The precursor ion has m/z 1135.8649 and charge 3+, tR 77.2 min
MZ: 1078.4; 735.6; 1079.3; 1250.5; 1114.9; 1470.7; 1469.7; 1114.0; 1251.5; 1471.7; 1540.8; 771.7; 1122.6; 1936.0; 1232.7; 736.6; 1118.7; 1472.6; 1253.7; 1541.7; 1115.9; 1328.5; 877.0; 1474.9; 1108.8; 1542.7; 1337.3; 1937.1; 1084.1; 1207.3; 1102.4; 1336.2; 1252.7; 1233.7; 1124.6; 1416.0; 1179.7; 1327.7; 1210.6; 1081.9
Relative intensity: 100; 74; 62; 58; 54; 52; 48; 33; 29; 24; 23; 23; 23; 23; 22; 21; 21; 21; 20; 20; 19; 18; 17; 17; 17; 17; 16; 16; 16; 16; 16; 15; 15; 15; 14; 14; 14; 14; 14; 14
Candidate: YTIVVSATASDAAPLQ(deam)YLAPYSGC(cam)SM(ox)GEYFR
Match confidence: about even
Could also be: YTIVVSATASDAAPLQYLAPYSGC(cam)SM(ox)GEYFR via the M+1 peak - less likely
The extra dalton could be deamidation or an isotope peak.
Explained peaks, assuming the first:
735.6  y12(2+)
877.0  b17(2+)
1078.4  y18(2+)
1108.8  b11
1114.0  y19(2+)
1122.6  y9
1179.7  b12
1207.3  y21(2+)
1232.7  b13-18
1233.7  b13-18+i
1250.5  y22(2+)
1327.7  y24-18(2+)
1416.0  y26(2+)
1469.7  y12
1470.7  y12+i
1540.8  y13
1541.7  y13+i

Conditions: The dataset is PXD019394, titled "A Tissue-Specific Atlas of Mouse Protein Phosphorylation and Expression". Material from Mus musculus was analysed. Experimental condition: run type: fraction series; material: brain; extract: whole proteome, in-gel tryptic digest; fraction: 8. The proteins were cleaved with trypsin. The mass spectrometer used was LTQ Orbitrap, with CID as the fragmentation method. Fragment m/z values are accurate only to about 0.5.